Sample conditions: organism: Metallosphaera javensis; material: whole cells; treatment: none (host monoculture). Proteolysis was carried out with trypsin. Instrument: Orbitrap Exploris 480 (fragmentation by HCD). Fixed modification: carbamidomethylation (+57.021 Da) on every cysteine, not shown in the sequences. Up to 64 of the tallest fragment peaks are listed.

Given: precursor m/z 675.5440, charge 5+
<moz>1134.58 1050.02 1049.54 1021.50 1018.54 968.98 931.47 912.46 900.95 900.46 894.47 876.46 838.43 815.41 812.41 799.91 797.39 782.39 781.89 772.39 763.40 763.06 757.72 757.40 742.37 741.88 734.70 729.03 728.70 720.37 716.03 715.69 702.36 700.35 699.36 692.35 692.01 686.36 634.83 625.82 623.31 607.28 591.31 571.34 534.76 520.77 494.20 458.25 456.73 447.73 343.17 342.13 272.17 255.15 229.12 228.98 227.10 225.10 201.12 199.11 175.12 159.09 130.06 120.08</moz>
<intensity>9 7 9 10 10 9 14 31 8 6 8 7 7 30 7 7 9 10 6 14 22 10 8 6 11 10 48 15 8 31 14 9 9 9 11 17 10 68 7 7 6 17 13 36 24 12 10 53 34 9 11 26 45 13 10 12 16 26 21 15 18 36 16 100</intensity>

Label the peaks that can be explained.
y(1) +R 175.12
y(2) +P 272.17
y(3) +W 458.25
y(4) +L 571.34
y(5) +N(+0.98) 686.36
y(6) +E 815.41
y(7) +P 912.46
y(7)(2+) 456.73
b(2) +HS 225.10
b(5) +GPD 494.20
b(6) +L 607.28
b(7) +I 720.37
b(9) +PN 931.47
b(10)(2+) +H 534.76
b(11)(2+) +L 591.31
b(12)(2+) +S 634.83
b(14)(2+) +FF 781.89
b(15)(2+) +I 838.43
b(17)(2+) +FN 968.98
b(18)(3+) +H 692.01
b(19)(3+) +A 715.69
b(20)(3+) +G 734.70
b(21)(3+) +I 772.39
y(2)-NH3 255.15
y(6)-H2O 797.39
y(7)-H2O(2+) 447.73
b(7)-H2O 702.36
b(12)-H2O(2+) 625.82
b(13)-H2O(2+) 699.36
internal PE-CO 199.11
internal LS 201.12
internal PE 227.10
internal DL 229.12
internal PEN(+0.98) 342.13
imm. F 120.08
imm. W 159.09
b(18)(3+) 13C 692.35
b(19)(3+) 13C 716.03
b(14)(2+) 13C 782.39

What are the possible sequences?
HSGPDLIPNHLSFFIFNHAGIFPEN(+0.98)LWPR [99%]